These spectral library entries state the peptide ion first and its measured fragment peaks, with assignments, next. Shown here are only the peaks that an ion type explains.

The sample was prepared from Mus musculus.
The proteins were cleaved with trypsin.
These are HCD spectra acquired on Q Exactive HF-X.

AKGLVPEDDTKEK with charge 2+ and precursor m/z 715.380
129.102 <65> = y1-H2O
147.113 <6> = y1
171.113 <5> = int. GL
200.139 <20> = b2
270.181 <7> = int. GLV
299.209 <3> = int. KGL
342.252 <7> = a4
370.245 <10> = b4
398.277 <13> = int. KGLV
441.318 <18> = a5
469.313 <28> = b5
505.299 <8> = y4
620.326 <5> = y5
706.368 <5> = precursor-H2O^2
735.347 <4> = y6
961.446 <100> = y8
1060.513 <18> = y9
1230.620 <22> = y11
How sure: almost certain

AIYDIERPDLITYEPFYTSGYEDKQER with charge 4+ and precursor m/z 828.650
237.123 <18> = int. TY-CO
245.128 <20> = int. PF
265.118 <16> = int. TY
293.112 <8> = int. YE
394.160 <7> = int. TYE
408.191 <11> = int. PFY
463.219 <8> = b4
540.581 <9> = y13^3
556.252 <9> = y9^2
560.316 <17> = y4
606.776 <14> = y10^2
675.341 <10> = y5
688.309 <24> = y11^2
761.843 <11> = y12^2
810.370 <100> = y13^2
956.424 <12> = y15^2
967.451 <12> = y7
1024.469 <32> = y8
1043.155 <23> = y25^3
1111.499 <45> = y9
1186.607 <26> = b10
1212.546 <67> = y10
1299.699 <12> = b11
1375.612 <32> = y11
1522.684 <11> = y12
1619.733 <39> = y13
How sure: almost certain

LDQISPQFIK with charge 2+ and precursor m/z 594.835
84.045 <18> = imm Q-NH3
84.081 <35> = imm K-NH3
86.097 <100> = imm L/I
101.071 <35> = imm Q
120.081 <86> = imm F
129.102 <52> = y1-H2O
201.123 <24> = a2
226.119 <9> = int. PQ
229.118 <14> = b2
244.093 <13> = int. DQ
357.176 <20> = b3
373.186 <7> = int. PQF
407.271 <7> = y3
460.218 <7> = int. SPQF
471.774 <10> = y8-H2O^2
632.376 <20> = y5
719.410 <27> = y6
832.494 <12> = y7
1075.572 <5> = y9
How sure: almost certain